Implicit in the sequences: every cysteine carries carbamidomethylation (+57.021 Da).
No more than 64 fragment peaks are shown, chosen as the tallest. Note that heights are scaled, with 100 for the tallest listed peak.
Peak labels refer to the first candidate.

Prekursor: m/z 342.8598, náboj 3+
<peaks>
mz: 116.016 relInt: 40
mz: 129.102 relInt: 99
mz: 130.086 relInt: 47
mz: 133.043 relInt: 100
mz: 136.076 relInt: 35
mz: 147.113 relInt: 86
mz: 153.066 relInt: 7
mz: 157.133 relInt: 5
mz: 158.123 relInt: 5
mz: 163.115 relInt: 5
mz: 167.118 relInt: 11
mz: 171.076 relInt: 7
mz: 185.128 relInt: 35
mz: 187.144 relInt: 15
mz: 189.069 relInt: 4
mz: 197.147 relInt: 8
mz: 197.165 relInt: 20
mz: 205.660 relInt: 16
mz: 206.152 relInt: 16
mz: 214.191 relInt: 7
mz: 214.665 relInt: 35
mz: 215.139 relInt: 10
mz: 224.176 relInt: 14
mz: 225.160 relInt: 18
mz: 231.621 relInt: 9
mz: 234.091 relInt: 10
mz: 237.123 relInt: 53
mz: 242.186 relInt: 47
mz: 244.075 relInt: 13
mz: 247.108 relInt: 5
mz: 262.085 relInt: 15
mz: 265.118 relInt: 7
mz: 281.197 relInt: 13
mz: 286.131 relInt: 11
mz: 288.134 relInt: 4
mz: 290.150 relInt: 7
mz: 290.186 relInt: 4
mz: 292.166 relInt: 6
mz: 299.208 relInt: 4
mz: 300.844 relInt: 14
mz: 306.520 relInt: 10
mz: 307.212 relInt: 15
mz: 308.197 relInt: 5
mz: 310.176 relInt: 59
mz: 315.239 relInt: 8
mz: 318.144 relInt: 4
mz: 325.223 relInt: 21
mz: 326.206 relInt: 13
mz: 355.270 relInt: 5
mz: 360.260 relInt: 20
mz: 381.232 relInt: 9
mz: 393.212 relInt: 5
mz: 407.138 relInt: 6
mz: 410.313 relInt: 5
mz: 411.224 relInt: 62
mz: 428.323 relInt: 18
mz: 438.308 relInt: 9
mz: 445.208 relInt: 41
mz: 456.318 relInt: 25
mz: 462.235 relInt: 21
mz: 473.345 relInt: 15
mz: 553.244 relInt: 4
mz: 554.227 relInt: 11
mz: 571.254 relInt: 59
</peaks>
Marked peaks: y1 +K 147.113, y2 +Y 310.176, y3 +T 411.224, y4 +C 571.254, y4++ 286.131, b2 +KL 242.186, b4 +TI 456.318, y1-H2O 129.102, y1-NH3 130.086, y2-H2O 292.166, y3-H2O 393.212, y4-H2O 553.244, y4-NH3 554.227, b2-H2O 224.176, b2-NH3 225.160, b3-H2O 325.223, b3-NH3 326.206, b3-H2O++ 163.115, b4-H2O 438.308, a2 214.191, a3 315.239, a4 428.323, int(LT-CO) 187.144, int(LT) 215.139, int(CT-CO) 234.091, int(TY-CO) 237.123, int(CT-H2O) 244.075, int(TY-H2O) 247.108, int(CT) 262.085, int(TY) 265.118, imm(C(cam)) 133.043, imm(Y) 136.076
Proposed sequence: KLTICTYK
Confidence: 0.99
Mods: only the fixed ones
Molecular formula: C46H79N11O13S
Monoisotopic mass: 1025.5580 Da
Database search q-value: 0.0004
Taxon: Homo sapiens
Order taken from the database: K1-L2, T3-I4

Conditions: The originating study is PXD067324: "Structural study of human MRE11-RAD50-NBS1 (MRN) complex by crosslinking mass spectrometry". The sample comes from Homo sapiens. Sample details: material: purified recombinant MRN complex with ATM and DNA; strain: Expi293F (expression host); treatment: BS3 crosslinking with 80 bp dsDNA, ATP and ATM; extract: in-gel trypsin digest. Cleavage enzyme: trypsin. Mass spectrometer used: Orbitrap Exploris 480. Where isotope peaks gave a fragment's charge, it was converted to its singly charged m/z.